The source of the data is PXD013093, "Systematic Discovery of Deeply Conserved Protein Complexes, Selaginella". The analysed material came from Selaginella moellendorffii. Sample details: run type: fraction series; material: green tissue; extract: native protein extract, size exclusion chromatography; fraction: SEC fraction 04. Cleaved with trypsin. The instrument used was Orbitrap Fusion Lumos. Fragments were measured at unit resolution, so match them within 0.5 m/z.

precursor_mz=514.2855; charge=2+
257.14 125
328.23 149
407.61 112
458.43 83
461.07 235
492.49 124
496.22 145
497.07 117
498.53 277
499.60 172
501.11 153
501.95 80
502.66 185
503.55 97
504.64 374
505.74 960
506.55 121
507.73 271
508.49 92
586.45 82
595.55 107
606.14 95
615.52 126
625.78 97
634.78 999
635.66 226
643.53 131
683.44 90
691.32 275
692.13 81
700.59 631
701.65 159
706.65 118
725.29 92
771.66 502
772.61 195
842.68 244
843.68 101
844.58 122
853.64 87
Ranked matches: {"NAAAGGGALAVR": "confident"}
Explained intensity: 42%
Backbone bonds with an ion: 8 of 11
Residues whose order the peaks leave open: N1-A2, G7-A8, A10-V11
Matched peaks: p-H2O^2 = 505.74 | y(8) = 700.59 | y(9) = 771.66 | y(10) = 842.68 | y(9) M+1 = 772.61 | y(8) M+1 = 701.65 | b(4) = 328.23 | y(7) = 643.53 | b(3) = 257.14 | y(10) M+1 = 843.68 | b(9) = 683.44 | b(11) = 853.64 | y(4) = 458.43 | y(6) = 586.45